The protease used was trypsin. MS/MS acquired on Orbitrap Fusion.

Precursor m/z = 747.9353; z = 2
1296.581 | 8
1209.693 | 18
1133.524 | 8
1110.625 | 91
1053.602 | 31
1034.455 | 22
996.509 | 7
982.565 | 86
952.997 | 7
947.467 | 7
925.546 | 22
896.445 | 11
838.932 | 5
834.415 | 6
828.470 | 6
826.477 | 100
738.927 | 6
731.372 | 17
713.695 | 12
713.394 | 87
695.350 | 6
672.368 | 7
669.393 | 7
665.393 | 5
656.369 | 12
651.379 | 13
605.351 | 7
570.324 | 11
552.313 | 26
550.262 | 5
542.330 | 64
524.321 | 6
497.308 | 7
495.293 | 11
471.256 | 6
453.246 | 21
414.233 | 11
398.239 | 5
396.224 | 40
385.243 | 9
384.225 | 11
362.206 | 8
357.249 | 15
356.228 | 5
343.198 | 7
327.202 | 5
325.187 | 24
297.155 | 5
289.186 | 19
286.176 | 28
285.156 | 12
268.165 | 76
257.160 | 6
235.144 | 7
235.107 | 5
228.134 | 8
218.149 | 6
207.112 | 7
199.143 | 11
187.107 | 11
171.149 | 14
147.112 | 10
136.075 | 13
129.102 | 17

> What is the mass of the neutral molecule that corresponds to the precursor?
First m/z − 1.00728, then × 2: 1493.856 Da.

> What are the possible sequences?
1) VSVVGAGVIGNPGVAAK [99%]

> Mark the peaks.
m/z 129.102: y_1-H2O
m/z 147.112: y_1
m/z 171.149: int(VV-CO)
m/z 187.107: b_2
m/z 199.143: int(VV)
m/z 218.149: y_2
m/z 228.134: int(VGA)
m/z 268.165: b_3-H2O
m/z 285.156: int(IGN)
m/z 286.176: b_3
m/z 289.186: y_3
m/z 325.187: int(PGVA)
m/z 327.202: int(VVGA)
m/z 343.198: int(SVVG)
m/z 357.249: a_4
m/z 384.225: int(VIGN)
m/z 385.243: b_4
m/z 396.224: int(PGVAA)
m/z 495.293: b_6-H2O
m/z 542.330: y_6
m/z 552.313: b_7-H2O
m/z 570.324: b_7
m/z 605.351: y_14^2
m/z 651.379: b_8-H2O
m/z 656.369: y_7
m/z 669.393: b_8
m/z 713.394: y_8
m/z 738.927: prec-H2O^2
m/z 826.477: y_9
m/z 925.546: y_10
m/z 982.565: y_11
m/z 1053.602: y_12
m/z 1110.625: y_13
m/z 1209.693: y_14

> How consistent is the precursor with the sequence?
The error is -0.4 ppm, given a calculated m/z of 747.9356.

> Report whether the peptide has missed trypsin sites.
Zero missed sites.

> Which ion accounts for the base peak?
Ion y_9 is the peak at m/z 826.477: the last 9 residues (IGNPGVAAK), charge 1+.

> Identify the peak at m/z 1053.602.
What appears at m/z 1053.602 is y_12, namely the last 12 residues (AGVIGNPGVAAK), charge 1+.